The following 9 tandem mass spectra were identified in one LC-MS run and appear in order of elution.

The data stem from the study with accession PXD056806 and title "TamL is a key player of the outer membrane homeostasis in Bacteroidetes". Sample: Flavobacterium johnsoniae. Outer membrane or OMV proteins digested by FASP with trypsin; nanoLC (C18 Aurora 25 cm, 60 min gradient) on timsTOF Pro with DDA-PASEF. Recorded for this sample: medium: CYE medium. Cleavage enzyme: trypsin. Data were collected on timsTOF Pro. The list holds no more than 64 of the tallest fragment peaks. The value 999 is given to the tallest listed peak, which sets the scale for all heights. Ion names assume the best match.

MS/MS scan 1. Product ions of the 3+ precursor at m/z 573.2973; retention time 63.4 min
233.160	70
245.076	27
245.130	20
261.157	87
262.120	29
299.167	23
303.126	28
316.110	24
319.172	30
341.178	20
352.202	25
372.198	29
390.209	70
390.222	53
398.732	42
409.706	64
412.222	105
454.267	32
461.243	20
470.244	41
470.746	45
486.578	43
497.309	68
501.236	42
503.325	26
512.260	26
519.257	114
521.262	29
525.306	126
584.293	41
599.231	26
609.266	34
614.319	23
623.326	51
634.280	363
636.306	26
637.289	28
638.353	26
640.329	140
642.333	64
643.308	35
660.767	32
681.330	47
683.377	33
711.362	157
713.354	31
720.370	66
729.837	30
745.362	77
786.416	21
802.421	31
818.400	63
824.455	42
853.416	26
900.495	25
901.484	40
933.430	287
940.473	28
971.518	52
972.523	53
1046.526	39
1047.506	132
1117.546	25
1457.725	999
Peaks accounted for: {"internal DE": 245.08, "b2": 261.16, "y3": 319.17, "y4-H2O": 372.20, "y4": 390.21, "y8++": 409.71, "internal PDKA": 412.22, "internal LPDK": 454.27, "y14+++": 486.58, "y5-H2O": 501.24, "y5": 519.26, "internal PDKAI": 525.31, "y12-H2O++": 614.32, "y12++": 623.33, "y6": 634.28, "internal PDKAID": 640.33, "y8": 818.40, "b8": 900.50, "y9": 933.43, "b9": 971.52, "b9 13C": 972.52, "y10": 1046.53, "y11": 1117.55, "y14": 1457.73}
Proposed sequence: FLPDKAIDALDEAGSR, probability 99%

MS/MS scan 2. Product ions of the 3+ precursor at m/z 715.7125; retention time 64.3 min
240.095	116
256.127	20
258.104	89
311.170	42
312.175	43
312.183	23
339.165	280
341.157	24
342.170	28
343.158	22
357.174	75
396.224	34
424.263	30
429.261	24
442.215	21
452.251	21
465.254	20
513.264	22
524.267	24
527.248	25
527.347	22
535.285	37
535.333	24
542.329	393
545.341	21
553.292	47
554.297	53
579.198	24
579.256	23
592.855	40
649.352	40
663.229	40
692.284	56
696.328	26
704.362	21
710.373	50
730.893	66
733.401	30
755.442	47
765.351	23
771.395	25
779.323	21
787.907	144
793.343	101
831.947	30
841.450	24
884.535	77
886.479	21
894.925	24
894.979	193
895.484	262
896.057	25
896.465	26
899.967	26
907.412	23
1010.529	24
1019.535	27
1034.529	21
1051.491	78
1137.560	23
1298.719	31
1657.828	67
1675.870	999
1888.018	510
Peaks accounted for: {"b2-H2O": 240.10, "b2": 258.10, "internal NVP": 311.17, "b3-H2O": 339.17, "b3": 357.17, "internal PGIQ": 396.22, "b4-H2O": 452.25, "y5": 542.33, "b5-H2O": 553.29, "y12++": 649.35, "y13++": 730.89, "y7": 755.44, "y14++": 787.91, "y16-NH3++": 886.48, "y16++": 894.98, "y16++ 13C": 895.48, "y15-H2O": 1657.83, "y15": 1675.87, "y17": 1888.02}
Proposed sequence: EQVITNYDDALKNVPGIQK, probability 90%

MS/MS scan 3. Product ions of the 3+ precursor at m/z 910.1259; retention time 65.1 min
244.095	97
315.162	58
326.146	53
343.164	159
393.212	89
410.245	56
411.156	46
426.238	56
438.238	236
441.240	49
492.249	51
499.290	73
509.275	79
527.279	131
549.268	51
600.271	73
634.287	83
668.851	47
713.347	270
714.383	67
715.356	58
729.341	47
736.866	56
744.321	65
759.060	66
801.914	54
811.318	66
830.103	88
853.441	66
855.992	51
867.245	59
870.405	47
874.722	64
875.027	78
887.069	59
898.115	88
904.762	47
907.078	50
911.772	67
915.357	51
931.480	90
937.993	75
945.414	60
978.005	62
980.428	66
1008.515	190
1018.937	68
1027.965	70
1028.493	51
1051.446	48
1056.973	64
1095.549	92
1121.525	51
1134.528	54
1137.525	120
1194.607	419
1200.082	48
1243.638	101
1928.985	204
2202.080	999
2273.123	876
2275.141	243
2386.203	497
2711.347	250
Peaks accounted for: {"b2": 244.10, "a3": 315.16, "b3": 343.16, "b4-H2O": 438.24, "a5": 499.29, "b5-H2O": 509.28, "b5": 527.28, "b7": 713.35, "y9": 931.48, "y20++": 1008.52, "y19": 1928.99, "y22": 2202.08, "y23": 2273.12, "y24": 2386.20}
Proposed sequence: ENVIAGESGGITQHIGAYGVTLDNGQK, probability 90%

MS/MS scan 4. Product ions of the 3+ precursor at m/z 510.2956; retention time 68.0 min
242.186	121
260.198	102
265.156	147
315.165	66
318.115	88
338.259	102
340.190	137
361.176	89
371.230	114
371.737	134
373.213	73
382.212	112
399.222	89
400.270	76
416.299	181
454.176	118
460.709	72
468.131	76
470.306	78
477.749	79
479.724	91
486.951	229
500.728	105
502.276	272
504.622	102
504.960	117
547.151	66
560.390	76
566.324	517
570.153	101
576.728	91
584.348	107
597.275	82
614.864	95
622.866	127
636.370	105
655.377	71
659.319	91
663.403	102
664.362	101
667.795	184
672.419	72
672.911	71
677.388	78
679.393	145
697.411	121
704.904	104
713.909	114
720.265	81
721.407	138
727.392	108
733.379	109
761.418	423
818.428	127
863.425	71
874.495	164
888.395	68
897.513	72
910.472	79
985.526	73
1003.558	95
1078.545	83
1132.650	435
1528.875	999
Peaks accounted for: {"internal IKE": 371.23, "y3": 416.30, "y8++": 502.28, "precursor-NH3+++": 504.62, "precursor-NH3+++ 13C": 504.96, "y9++": 566.32, "y10++": 622.87, "b6": 655.38, "y11-H2O++": 663.40, "y6": 761.42, "y7": 874.50, "b8": 897.51, "y8-H2O": 985.53, "precursor": 1528.88}
Proposed sequence: ANVIKEIEESLKR, probability 99%

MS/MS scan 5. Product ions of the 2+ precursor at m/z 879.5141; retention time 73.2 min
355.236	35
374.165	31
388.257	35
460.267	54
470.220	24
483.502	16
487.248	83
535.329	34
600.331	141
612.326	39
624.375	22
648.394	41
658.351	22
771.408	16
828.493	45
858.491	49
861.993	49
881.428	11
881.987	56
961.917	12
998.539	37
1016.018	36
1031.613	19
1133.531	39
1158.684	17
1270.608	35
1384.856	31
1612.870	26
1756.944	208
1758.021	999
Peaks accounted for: {"b4": 374.17, "y3": 388.26, "b5-NH3": 470.22, "b5": 487.25, "b6": 600.33, "y10": 1158.68, "y12": 1384.86}
Proposed sequence: TNSALIKPGDIFLLQK, probability 90%

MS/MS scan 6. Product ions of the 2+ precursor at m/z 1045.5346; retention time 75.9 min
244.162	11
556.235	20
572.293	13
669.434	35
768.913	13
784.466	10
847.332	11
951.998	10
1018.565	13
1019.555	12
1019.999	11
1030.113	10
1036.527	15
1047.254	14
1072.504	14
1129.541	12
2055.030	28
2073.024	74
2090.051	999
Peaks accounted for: {"y2": 244.16, "b6": 572.29, "y6": 669.43, "y7": 784.47, "y9": 1018.57, "precursor-H2O++": 1036.53, "b11": 1072.50}
Proposed sequence: MGLNGVDNGTISFDNVVIPK, probability 90%

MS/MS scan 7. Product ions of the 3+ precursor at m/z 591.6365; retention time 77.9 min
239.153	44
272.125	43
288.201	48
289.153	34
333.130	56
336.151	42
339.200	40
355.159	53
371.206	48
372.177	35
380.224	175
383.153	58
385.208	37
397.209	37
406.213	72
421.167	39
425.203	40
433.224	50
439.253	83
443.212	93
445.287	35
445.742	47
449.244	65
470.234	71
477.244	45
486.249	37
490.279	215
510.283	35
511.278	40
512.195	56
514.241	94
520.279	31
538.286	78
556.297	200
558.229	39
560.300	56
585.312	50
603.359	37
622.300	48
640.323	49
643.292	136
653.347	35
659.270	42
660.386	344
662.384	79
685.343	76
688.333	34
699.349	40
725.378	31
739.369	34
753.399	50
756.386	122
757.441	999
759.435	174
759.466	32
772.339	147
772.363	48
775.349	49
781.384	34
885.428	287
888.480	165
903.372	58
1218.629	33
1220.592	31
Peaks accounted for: {"internal AEA": 272.13, "y2": 288.20, "b3": 372.18, "internal LAEA": 385.21, "internal ELAE": 443.21, "y4": 490.28, "b5-H2O": 538.29, "b5": 556.30, "y5": 603.36, "y6": 660.39, "b6": 685.34, "b7": 756.39, "y7": 757.44, "b8": 885.43, "y8": 888.48}
Proposed sequence: EIELAEAEMPGLMALR, probability 95%

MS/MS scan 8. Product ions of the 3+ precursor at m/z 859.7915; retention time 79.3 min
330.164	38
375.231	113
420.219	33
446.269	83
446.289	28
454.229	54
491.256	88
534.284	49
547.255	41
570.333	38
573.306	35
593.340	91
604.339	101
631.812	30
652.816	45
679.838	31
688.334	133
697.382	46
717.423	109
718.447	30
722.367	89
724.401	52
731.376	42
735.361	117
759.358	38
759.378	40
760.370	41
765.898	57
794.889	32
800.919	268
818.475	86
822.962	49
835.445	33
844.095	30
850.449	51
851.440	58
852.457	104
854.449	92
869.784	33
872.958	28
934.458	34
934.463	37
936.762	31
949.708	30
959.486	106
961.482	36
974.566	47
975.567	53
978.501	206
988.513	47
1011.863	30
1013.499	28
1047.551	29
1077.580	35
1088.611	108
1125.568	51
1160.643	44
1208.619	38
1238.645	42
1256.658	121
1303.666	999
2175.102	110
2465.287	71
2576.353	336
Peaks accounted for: {"y4": 420.22, "y5": 491.26, "y6": 604.34, "y7": 717.42, "b6": 735.36, "y15++": 765.90, "y8": 818.48, "b8": 934.46, "y10": 974.57, "y10 13C": 975.57, "b18-H2O++": 978.50, "b9": 1047.55, "y11": 1088.61, "b10": 1160.64}
Proposed sequence: SNKEIYAQLIDDVNGVTILAASSR, probability 90%

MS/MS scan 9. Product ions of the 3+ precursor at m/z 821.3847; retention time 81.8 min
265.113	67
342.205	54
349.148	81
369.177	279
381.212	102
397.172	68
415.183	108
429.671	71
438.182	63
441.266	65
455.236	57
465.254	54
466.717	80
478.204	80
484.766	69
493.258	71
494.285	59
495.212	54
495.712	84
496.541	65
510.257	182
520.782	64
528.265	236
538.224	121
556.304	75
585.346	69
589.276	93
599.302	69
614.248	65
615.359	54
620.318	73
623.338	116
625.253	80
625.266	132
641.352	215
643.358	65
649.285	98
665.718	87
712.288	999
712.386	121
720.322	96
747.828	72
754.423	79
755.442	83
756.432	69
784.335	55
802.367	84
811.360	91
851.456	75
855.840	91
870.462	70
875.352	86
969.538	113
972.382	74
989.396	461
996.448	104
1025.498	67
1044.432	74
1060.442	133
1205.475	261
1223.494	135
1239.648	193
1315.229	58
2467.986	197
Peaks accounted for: {"internal YAN": 349.15, "b4-H2O": 397.17, "b4": 415.18, "y7-NH3++": 429.67, "y7++": 438.18, "internal LLDV": 441.27, "y8++": 495.21, "b5-H2O": 510.26, "b5": 528.27, "y4": 538.22, "b6-H2O": 623.34, "y5": 625.27, "b6": 641.35, "y6": 712.29, "b7": 754.42, "y7-CH4SO": 811.36, "b8-H2O": 851.46, "y7": 875.35, "y8-NH3": 972.38, "y8": 989.40, "y9": 1060.44, "y10-H2O": 1205.48, "y10": 1223.49, "b12": 1239.65}
Proposed sequence: EGDLLLLDVAAEYANYSSDM[+15.9949]TR, probability 99%